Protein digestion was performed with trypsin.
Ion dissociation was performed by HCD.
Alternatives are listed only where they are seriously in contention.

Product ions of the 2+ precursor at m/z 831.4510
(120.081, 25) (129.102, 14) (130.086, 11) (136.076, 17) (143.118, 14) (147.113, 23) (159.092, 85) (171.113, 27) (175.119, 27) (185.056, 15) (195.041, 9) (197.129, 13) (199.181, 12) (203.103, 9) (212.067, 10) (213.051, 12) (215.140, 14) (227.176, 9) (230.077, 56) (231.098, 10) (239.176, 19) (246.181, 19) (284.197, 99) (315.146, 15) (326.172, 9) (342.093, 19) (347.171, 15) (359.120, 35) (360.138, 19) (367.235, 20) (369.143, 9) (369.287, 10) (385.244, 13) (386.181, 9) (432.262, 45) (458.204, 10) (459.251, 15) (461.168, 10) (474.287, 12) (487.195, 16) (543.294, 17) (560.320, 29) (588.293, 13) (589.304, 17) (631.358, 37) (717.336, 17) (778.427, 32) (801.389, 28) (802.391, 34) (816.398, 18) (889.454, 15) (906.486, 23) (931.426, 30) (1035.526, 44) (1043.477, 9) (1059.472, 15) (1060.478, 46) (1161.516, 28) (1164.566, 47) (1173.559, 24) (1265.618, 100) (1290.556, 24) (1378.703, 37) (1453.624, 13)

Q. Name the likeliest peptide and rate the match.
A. LGILTEEQFAQWVK - confident

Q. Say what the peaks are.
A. 120.081 -> F immonium, 129.102 -> y1-H2O, 130.086 -> y1-NH3, 143.118 -> a2, 147.113 -> y1, 159.092 -> W immonium, 171.113 -> b2, 197.129 -> internal LT-H2O, 199.181 -> internal IL-CO, 203.103 -> internal TE-CO, 215.140 -> internal LT, 227.176 -> internal IL, 231.098 -> internal TE, 246.181 -> y2, 284.197 -> b3, 315.146 -> internal QW, 347.171 -> internal QFA, 360.138 -> internal TEE, 385.244 -> internal GILT, 386.181 -> internal AQW, 432.262 -> y3, 543.294 -> y4-NH3, 560.320 -> y4, 631.358 -> y5, 778.427 -> y6, 889.454 -> y7-NH3, 906.486 -> y7, 1035.526 -> y8, 1164.566 -> y9, 1265.618 -> y10, 1378.703 -> y11

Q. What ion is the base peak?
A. Assignment for m/z 1265.618: y10, i.e. the last 10 residues (TEEQFAQWVK), charge 1+.